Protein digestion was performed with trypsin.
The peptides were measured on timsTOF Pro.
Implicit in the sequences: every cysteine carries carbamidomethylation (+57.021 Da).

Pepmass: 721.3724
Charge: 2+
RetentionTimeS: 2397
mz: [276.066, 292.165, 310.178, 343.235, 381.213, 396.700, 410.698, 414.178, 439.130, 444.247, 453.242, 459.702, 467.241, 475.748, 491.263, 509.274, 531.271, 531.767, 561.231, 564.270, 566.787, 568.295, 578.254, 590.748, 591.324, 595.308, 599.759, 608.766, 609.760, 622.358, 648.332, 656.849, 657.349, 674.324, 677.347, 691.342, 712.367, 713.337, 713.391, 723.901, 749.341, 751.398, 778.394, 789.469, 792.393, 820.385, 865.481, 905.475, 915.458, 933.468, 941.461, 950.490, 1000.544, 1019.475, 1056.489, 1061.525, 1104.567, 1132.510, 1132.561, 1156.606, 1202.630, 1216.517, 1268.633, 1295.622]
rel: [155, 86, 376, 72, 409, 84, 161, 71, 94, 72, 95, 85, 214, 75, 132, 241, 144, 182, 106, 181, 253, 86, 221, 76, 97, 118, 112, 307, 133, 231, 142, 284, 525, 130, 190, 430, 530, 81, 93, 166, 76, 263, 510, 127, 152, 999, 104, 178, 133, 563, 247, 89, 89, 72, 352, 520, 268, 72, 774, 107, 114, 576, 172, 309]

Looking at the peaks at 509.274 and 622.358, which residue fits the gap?
A difference of 113.084 is observed; it matches leucine or isoleucine (L/I), residue mass 113.084.

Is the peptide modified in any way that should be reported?
The answer is no.

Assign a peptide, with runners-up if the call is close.
ERYEIELQAYK
Certainty: 0.99

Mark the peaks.
b6 820.385, b9 1132.561, b7 933.468, precursor-H2O^2 712.367, b8 1061.525, b5 691.342, y3 381.213, y2 310.178, b10 1295.622, y10^2 656.849, a9 1104.567, y6 751.398, b9^2 566.787, y4 509.274, y5 622.358, b4 578.254, b7^2 467.241, a7 905.475, b6^2 410.698, a6 792.393, b8^2 531.271, y10-NH3^2 648.332, b7-H2O 915.458, y4-H2O 491.263, b5-NH3 674.324, y9 1156.606, b4-NH3 561.231, y2-H2O 292.165

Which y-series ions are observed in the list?
y2, y3, y4, y5, y6, y9 and y10.

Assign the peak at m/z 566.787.
The annotation at m/z 566.787 is b9^2, which stands for the first 9 residues (ERYEIELQA), charge 2+.

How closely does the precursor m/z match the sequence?
That is an error of +3.7 ppm, since the calculated m/z is 721.3697.